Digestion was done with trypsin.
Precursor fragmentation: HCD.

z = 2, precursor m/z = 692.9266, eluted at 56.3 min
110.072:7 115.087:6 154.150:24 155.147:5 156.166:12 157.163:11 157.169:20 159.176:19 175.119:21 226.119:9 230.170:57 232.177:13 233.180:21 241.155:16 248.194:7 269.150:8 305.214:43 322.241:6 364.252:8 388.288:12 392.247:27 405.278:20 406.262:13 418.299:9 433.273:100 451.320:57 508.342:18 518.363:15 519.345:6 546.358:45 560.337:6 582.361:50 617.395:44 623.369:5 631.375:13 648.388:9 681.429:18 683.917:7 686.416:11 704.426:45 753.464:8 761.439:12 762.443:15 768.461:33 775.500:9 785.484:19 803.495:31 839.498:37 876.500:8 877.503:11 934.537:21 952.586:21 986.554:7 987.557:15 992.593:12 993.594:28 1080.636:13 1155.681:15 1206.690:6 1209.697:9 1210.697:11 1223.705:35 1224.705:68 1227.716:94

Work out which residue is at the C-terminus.
That is lysine (K).

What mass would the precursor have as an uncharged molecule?
Multiplying (m/z − 1.00728) by 2 gives a neutral mass of 1383.839 Da.

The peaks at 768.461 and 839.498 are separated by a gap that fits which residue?
Gap: 71.037 | Match: alanine (A) | Residue mass: 71.037

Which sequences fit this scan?
[TMTpro]-QIASVMK[TMTpro] 0.99

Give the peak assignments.
| m/z | ion |
|---|---|
| 305.214 | tag ion |
| 405.278 | a1 |
| 433.273 | b1 |
| 451.320 | y1 |
| 518.363 | a2 |
| 546.358 | b2 |
| 582.361 | y2 |
| 617.395 | b3 |
| 681.429 | y3 |
| 683.917 | parent-H2O 2+ |
| 686.416 | b4-H2O |
| 704.426 | b4 |
| 768.461 | y4 |
| 775.500 | a5 |
| 785.484 | b5-H2O |
| 803.495 | b5 |
| 839.498 | y5 |
| 934.537 | b6 |
| 952.586 | y6 |

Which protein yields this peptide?
Aspartate aminotransferase, cytoplasmic (GOT1, P17174, Homo sapiens), residues 208 to 214.

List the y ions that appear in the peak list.
y1, y2, y3, y4, y5 and y6.

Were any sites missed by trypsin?
Missed cleavages: none.

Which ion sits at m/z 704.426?
Peak at m/z 704.426, assigned b4: the first 4 residues (QIAS), charge 1+.